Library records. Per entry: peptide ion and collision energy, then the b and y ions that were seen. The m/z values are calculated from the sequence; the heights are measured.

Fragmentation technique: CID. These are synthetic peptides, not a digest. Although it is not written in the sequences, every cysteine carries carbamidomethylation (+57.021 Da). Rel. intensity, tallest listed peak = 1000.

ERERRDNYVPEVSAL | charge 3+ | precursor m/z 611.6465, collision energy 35
* [203.139 60] "y2"
* [208.100 1] "b3++"
* [286.151 22] "b2"
* [290.171 28] "y3"
* [364.202 23] "b5++"
* [389.239 19] "y4"
* [415.194 27] "b3"
* [421.715 88] "b6++"
* [478.736 14] "b7++"
* [518.282 4] "y5"
* [560.268 37] "b8++"
* [571.295 17] "b4"
* [615.335 19] "y6"
* [658.329 31] "b10++"
* [709.873 43] "y12++"
* [714.403 162] "y7"
* [722.850 582] "b11++"
* [727.396 9] "b5"
* [772.384 644] "b12++"
* [774.394 19] "y13++"
* [815.900 213] "b13++"
* [842.423 326] "b6"
* [851.419 1000] "b14++"
* [852.445 152] "y14++"
* [877.467 1] "y8"
* [956.466 1] "b7"
* [991.509 21] "y9"
* [1262.638 1] "y11"
* [1418.739 1] "y12"

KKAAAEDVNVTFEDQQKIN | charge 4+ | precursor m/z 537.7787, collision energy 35
* [187.624 1] "y3++"
* [200.139 2] "b4++"
* [200.455 2] "b6+++"
* [246.145 32] "y2"
* [257.197 6] "b2"
* [309.835 5] "b9+++"
* [315.682 19] "y5++"
* [328.234 5] "b3"
* [373.196 48] "y6++"
* [374.240 74] "y3"
* [376.540 62] "b11+++"
* [399.271 8] "b4"
* [407.227 25] "b8++"
* [425.563 16] "b12+++"
* [437.717 47] "y7++"
* [464.248 35] "b9++"
* [468.577 65] "b13+++"
* [470.309 24] "b5"
* [502.298 126] "y4"
* [511.251 89] "y8++"
* [513.783 177] "b10++"
* [549.606 45] "b15+++"
* [561.775 6] "y9++"
* [564.306 199] "b11++"
* [592.292 104] "b16+++"
* [599.351 9] "b6"
* [630.357 61] "y5"
* [634.990 1000] "b17+++"
* [637.841 128] "b12++"
* [668.331 44] "y11++"
* [672.685 632] "b18+++"
* [702.362 159] "b13++"
* [714.378 20] "b7"
* [745.384 62] "y6"
* [759.875 79] "b14++"
* [823.905 65] "b15++"
* [874.427 24] "y7"
* [875.418 11] "y15++"
* [887.934 137] "b16++"
* [927.489 3] "b9"
* [946.455 5] "y17++"
* [951.981 444] "b17++"
* [1010.503 1] "y18++"
* [1021.495 10] "y8"
* [1122.543 1] "y9"
* [1518.743 1] "b14"

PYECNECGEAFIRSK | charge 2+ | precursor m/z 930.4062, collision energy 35
* [261.123 10] "b2"
* [390.166 512] "b3"
* [390.246 512] "y3"
* [454.253 6] "y8++"
* [503.330 371] "y4"
* [534.269 110] "y9++"
* [550.197 212] "b4"
* [650.398 463] "y5"
* [664.240 88] "b5"
* [721.436 1000] "y6"
* [735.827 454] "y12++"
* [793.282 418] "b6"
* [800.348 441] "y13++"
* [813.837 348] "b13++"
* [850.478 155] "y7"
* [857.353 349] "b14++"
* [881.880 395] "y14++"
* [907.500 735] "y8"
* [953.313 60] "b7"
* [1067.530 938] "y9"
* [1139.377 187] "b9"
* [1196.573 272] "y10"
* [1210.414 177] "b10"
* [1310.616 320] "y11"
* [1357.482 152] "b11"
* [1470.566 481] "b12"
* [1470.646 481] "y12"
* [1599.689 170] "y13"
* [1626.667 99] "b13"
* [1713.700 19] "b14"
* [1762.752 33] "y14"

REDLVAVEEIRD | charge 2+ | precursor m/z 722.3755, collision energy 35
* [286.151 70] "b2"
* [290.146 27] "y2"
* [392.222 11] "b7++"
* [401.178 648] "b3"
* [403.230 770] "y3"
* [416.214 3] "y7++"
* [456.743 8] "b8++"
* [465.748 2] "y8++"
* [514.262 124] "b4"
* [521.264 4] "b9++"
* [522.290 2] "y9++"
* [532.273 254] "y4"
* [577.806 4] "b10++"
* [579.804 4] "y10++"
* [613.330 152] "b5"
* [644.325 26] "y11++"
* [655.857 911] "b11++"
* [661.315 57] "y5"
* [684.367 175] "b6"
* [760.384 63] "y6"
* [783.436 201] "b7"
* [831.421 146] "y7"
* [912.479 381] "b8"
* [930.489 139] "y8"
* [1041.521 1000] "b9"
* [1043.573 854] "y9"
* [1154.605 103] "b10"
* [1158.600 105] "y10"
* [1287.643 91] "y11"
* [1310.706 1] "b11"

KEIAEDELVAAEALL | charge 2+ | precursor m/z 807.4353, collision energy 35
* [245.186 17] "y2"
* [258.145 2] "b2"
* [316.223 17] "y3"
* [371.229 17] "b3"
* [408.193 2] "b7++"
* [442.266 33] "b4"
* [445.266 36] "y4"
* [464.735 3] "b8++"
* [514.269 5] "b9++"
* [516.303 25] "y5"
* [549.787 13] "b10++"
* [571.309 35] "b5"
* [585.306 47] "b11++"
* [587.340 90] "y6"
* [649.827 166] "b12++"
* [685.346 1000] "b13++"
* [686.336 96] "b6"
* [686.408 96] "y7"
* [741.888 599] "b14++"
* [799.492 20] "y8"
* [815.378 10] "b7"
* [928.462 86] "b8"
* [928.535 86] "y9"
* [1027.531 267] "b9"
* [1043.562 11] "y10"
* [1098.568 130] "b10"
* [1169.605 133] "b11"
* [1172.604 6] "y11"
* [1243.642 9] "y12"
* [1298.647 83] "b12"
* [1356.726 3] "y13"
* [1369.685 152] "b13"
* [1482.769 5] "b14"
* [1485.768 1] "y14"

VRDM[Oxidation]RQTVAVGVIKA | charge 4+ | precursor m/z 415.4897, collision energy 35
* [166.121 5] "y3++"
* [186.106 3] "b3++"
* [215.655 40] "y4++"
* [218.150 18] "y2"
* [225.452 2] "b5+++"
* [244.166 191] "y5++"
* [256.177 5] "b2"
* [268.138 4] "b6+++"
* [293.700 185] "y6++"
* [301.820 16] "b7+++"
* [329.218 61] "y7++"
* [331.234 293] "y3"
* [334.843 47] "b8+++"
* [358.522 177] "b9+++"
* [371.204 66] "b3"
* [381.240 11] "y11+++"
* [391.545 218] "b10+++"
* [401.703 24] "b6++"
* [410.552 4] "b11+++"
* [429.276 7] "y9++"
* [430.252 119] "y12+++"
* [430.302 119] "y4"
* [443.575 113] "b12+++"
* [452.227 29] "b7++"
* [481.270 11] "b13+++"
* [487.324 670] "y5"
* [493.306 9] "y10++"
* [501.761 170] "b8++"
* [518.239 19] "b4"
* [520.628 7] "y14+++"
* [523.968 103] "b14+++"
* [537.280 1000] "b9++"
* [571.356 3] "y11++"
* [586.814 697] "b10++"
* [615.325 244] "b11++"
* [657.429 30] "y7"
* [664.859 33] "b12++"
* [674.340 2] "b5"
* [702.387 6] "y13++"
* [721.401 53] "b13++"
* [802.399 1] "b6"

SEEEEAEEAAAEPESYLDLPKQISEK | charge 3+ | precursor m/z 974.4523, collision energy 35
* [276.155 8] "y2"
* [346.124 19] "b3"
* [363.187 7] "y3"
* [415.243 2] "y7++"
* [475.167 42] "b4"
* [476.271 8] "y4"
* [529.298 14] "y9++"
* [604.210 50] "b5"
* [604.330 50] "y5"
* [667.372 23] "y11++"
* [675.247 54] "b6"
* [732.425 20] "y6"
* [775.409 18] "y13++"
* [804.289 88] "b7"
* [823.935 570] "y14++"
* [829.478 81] "y7"
* [888.457 629] "y15++"
* [923.975 1000] "y16++"
* [933.332 222] "b8"
* [942.562 119] "y8"
* [959.494 755] "y17++"
* [995.012 536] "y18++"
* [1004.369 172] "b9"
* [1057.589 134] "y9"
* [1059.534 356] "y19++"
* [1075.406 255] "b10"
* [1124.055 380] "y20++"
* [1146.443 168] "b11"
* [1159.513 294] "b21++"
* [1159.573 294] "y21++"
* [1170.673 26] "y10"
* [1223.543 29] "b22++"
* [1275.486 123] "b12"
* [1280.085 17] "b23++"
* [1288.616 90] "y23++"
* [1323.601 23] "b24++"
* [1333.736 17] "y11"
* [1353.137 20] "y24++"
* [1372.539 10] "b13"
* [1417.659 6] "y25++"
* [1420.768 31] "y12"
* [1501.581 3] "b14"
* [1549.811 7] "y13"
* [1588.613 5] "b15"
* [1646.864 10] "y14"
* [1751.677 4] "b16"
* [1775.906 4] "y15"

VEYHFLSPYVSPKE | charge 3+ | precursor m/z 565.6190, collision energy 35
* [187.108 4] "y3++"
* [229.118 24] "b2"
* [230.624 5] "y4++"
* [265.124 2] "b4++"
* [276.155 36] "y2"
* [280.158 23] "y5++"
* [338.658 4] "b5++"
* [361.690 9] "y6++"
* [373.208 167] "y3"
* [392.182 8] "b3"
* [395.200 24] "b6++"
* [410.216 1000] "y7++"
* [438.716 95] "b7++"
* [453.732 131] "y8++"
* [460.240 277] "y4"
* [487.243 89] "b8++"
* [510.274 16] "y9++"
* [529.241 19] "b4"
* [559.309 8] "y5"
* [568.774 38] "b9++"
* [583.808 7] "y10++"
* [618.308 115] "b10++"
* [652.338 24] "y11++"
* [661.824 37] "b11++"
* [676.309 19] "b5"
* [710.351 18] "b12++"
* [722.372 101] "y6"
* [733.869 201] "y12++"
* [774.398 76] "b13++"
* [789.393 126] "b6"
* [798.391 30] "y13++"
* [819.425 161] "y7"
* [876.425 396] "b7"
* [906.457 44] "y8"
* [973.478 4] "b8"
* [1019.541 7] "y9"
* [1136.541 58] "b9"
* [1166.609 2] "y10"
* [1235.609 7] "b10"
* [1322.642 4] "b11"

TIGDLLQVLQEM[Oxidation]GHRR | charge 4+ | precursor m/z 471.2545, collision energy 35
* [166.114 1] "y2++"
* [175.119 6] "y1"
* [215.139 91] "b2"
* [263.154 4] "y4++"
* [272.160 2] "b3"
* [310.484 4] "y7+++"
* [331.220 1] "y2"
* [336.672 179] "y5++"
* [348.179 35] "y8+++"
* [381.201 57] "y9+++"
* [387.187 9] "b4"
* [401.193 18] "y6++"
* [423.888 59] "y10+++"
* [461.582 9] "y11+++"
* [465.222 163] "y7++"
* [499.277 25] "y12+++"
* [500.271 51] "b5"
* [521.764 186] "y8++"
* [525.300 3] "y4"
* [537.619 12] "y13+++"
* [556.626 1000] "y14+++"
* [571.298 165] "y9++"
* [594.321 27] "y15+++"
* [613.356 34] "b6"
* [635.328 188] "y10++"
* [672.336 3] "y5"
* [691.870 34] "y11++"
* [741.414 34] "b7"
* [748.412 11] "y12++"
* [776.395 2] "b14++"
* [801.378 1] "y6"
* [805.925 3] "y13++"
* [840.483 11] "b8"
* [1081.625 1] "b10"

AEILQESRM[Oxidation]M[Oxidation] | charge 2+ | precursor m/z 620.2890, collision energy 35
* [166.053 1] "y1"
* [201.087 149] "b2"
* [313.089 335] "y2"
* [314.171 558] "b3"
* [407.165 73] "y6++"
* [427.255 328] "b4"
* [463.707 195] "y7++"
* [464.248 58] "b8++"
* [469.190 383] "y3"
* [520.249 648] "y8++"
* [537.766 268] "b9++"
* [555.314 253] "b5"
* [556.222 864] "y4"
* [584.770 19] "y9++"
* [684.356 322] "b6"
* [685.264 1000] "y5"
* [771.388 139] "b7"
* [813.323 979] "y6"
* [926.407 470] "y7"
* [927.489 713] "b8"
* [1039.491 73] "y8"
* [1074.525 196] "b9"
* [1168.534 1] "y9"

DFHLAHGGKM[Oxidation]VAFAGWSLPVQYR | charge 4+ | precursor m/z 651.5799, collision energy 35
* [241.119 3] "b6+++"
* [257.126 3] "b4++"
* [260.126 2] "b7+++"
* [263.103 2] "b2"
* [279.133 2] "b8+++"
* [283.158 2] "y4++"
* [331.685 185] "y5++"
* [338.182 13] "y2"
* [361.174 6] "b6++"
* [388.227 37] "y6++"
* [400.162 13] "b3"
* [418.196 3] "b8++"
* [427.545 7] "b12+++"
* [431.743 13] "y7++"
* [466.241 36] "y3"
* [476.568 7] "b13+++"
* [482.243 4] "b9++"
* [500.247 21] "b14+++"
* [513.246 17] "b4"
* [519.254 28] "b15+++"
* [524.782 34] "y8++"
* [553.293 16] "y9++"
* [565.309 107] "y4"
* [581.280 191] "b16+++"
* [584.283 35] "b5"
* [590.312 38] "y15+++"
* [609.319 28] "y16+++"
* [610.291 205] "b17+++"
* [628.326 33] "y17+++"
* [640.814 79] "b12++"
* [662.346 1000] "y11++"
* [662.362 1000] "y5"
* [674.012 13] "y18+++"
* [680.337 30] "b19+++"
* [697.864 22] "y12++"
* [713.359 34] "b20+++"
* [714.348 38] "b13++"
* [721.342 40] "b6"
* [735.386 28] "y20+++"
* [749.867 61] "b14++"
* [756.046 52] "b21+++"
* [775.446 78] "y6"
* [778.363 131] "b7"
* [778.377 131] "b15++"
* [810.400 32] "b22+++"
* [835.385 24] "b8"
* [862.478 113] "y7"
* [871.417 72] "b16++"
* [884.964 21] "y15++"
* [913.475 8] "y16++"
* [914.933 219] "b17++"
* [963.480 29] "b9"
* [971.475 203] "b18++"
* [1010.515 2] "y18++"
* [1048.557 7] "y8"
* [1069.536 8] "b20++"
* [1102.575 3] "y20++"
* [1105.579 3] "y9"
* [1110.515 2] "b10"
* [1133.565 2] "b21++"
* [1176.616 1] "y10"
* [1209.583 1] "b11"
* [1244.639 1] "y22++"
* [1280.620 1] "b12"
* [1323.684 1] "y11"
* [1427.689 1] "b13"

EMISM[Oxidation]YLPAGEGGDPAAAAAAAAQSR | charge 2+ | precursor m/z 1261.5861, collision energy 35
* [374.174 2] "b3"
* [390.210 16] "y3"
* [461.206 52] "b4"
* [461.247 52] "y4"
* [532.284 65] "y5"
* [603.321 66] "y6"
* [608.242 7] "b5"
* [614.307 8] "y14++"
* [674.358 83] "y7"
* [707.339 25] "y16++"
* [745.395 82] "y8"
* [771.305 68] "b6"
* [771.369 68] "y18++"
* [816.432 95] "y9"
* [819.895 89] "y19++"
* [876.437 18] "y20++"
* [884.389 147] "b7"
* [887.469 68] "y10"
* [957.969 8] "y21++"
* [958.506 13] "y11"
* [981.442 3] "b8"
* [1031.487 16] "y22++"
* [1052.479 44] "b9"
* [1055.559 391] "y12"
* [1075.003 43] "y23++"
* [1109.501 15] "b10"
* [1131.545 30] "y24++"
* [1170.586 46] "y13"
* [1227.608 48] "y14"
* [1238.543 77] "b11"
* [1284.629 173] "y15"
* [1295.565 8] "b12"
* [1352.586 15] "b13"
* [1413.672 29] "y16"
* [1467.613 112] "b14"
* [1470.693 160] "y17"
* [1541.730 28] "y18"
* [1564.666 2] "b15"
* [1635.703 25] "b16"
* [1638.783 1000] "y19"
* [1706.740 29] "b17"
* [1751.867 82] "y20"
* [1777.777 33] "b18"
* [1848.814 31] "b19"
* [1914.930 34] "y21"
* [1919.851 26] "b20"
* [1990.889 30] "b21"

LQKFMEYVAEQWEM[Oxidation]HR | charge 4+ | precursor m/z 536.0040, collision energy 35
* [153.743 1] "y3+++"
* [175.119 35] "y1"
* [230.110 4] "y3++"
* [242.150 77] "b2"
* [259.160 10] "b4++"
* [312.178 25] "y2"
* [324.681 32] "b5++"
* [344.484 9] "y7+++"
* [368.163 25] "y8+++"
* [370.245 43] "b3"
* [389.202 114] "b6++"
* [401.185 277] "y9+++"
* [451.701 81] "y6++"
* [455.540 177] "y10+++"
* [459.213 63] "y3"
* [470.733 180] "b7++"
* [498.554 219] "y11+++"
* [516.222 301] "y7++"
* [517.313 625] "b4"
* [520.268 478] "b8++"
* [542.234 31] "y12+++"
* [551.740 1000] "y8++"
* [555.786 45] "b9++"
* [588.256 87] "y4"
* [591.257 46] "y13+++"
* [601.275 640] "y9++"
* [620.308 95] "b10++"
* [633.955 845] "y14+++"
* [648.354 91] "b5"
* [656.299 35] "b15+++"
* [676.642 265] "y15+++"
* [682.806 487] "y10++"
* [684.337 93] "b11++"
* [747.328 326] "y11++"
* [774.335 60] "y5"
* [777.376 129] "b12++"
* [777.396 129] "b6"
* [812.848 45] "y12++"
* [886.382 74] "y13++"
* [902.394 15] "y6"
* [915.415 3] "b14++"
* [940.460 105] "b7"
* [1039.528 10] "b8"
* [1102.474 4] "y8"
* [1110.565 5] "b9"
* [1201.542 1] "y9"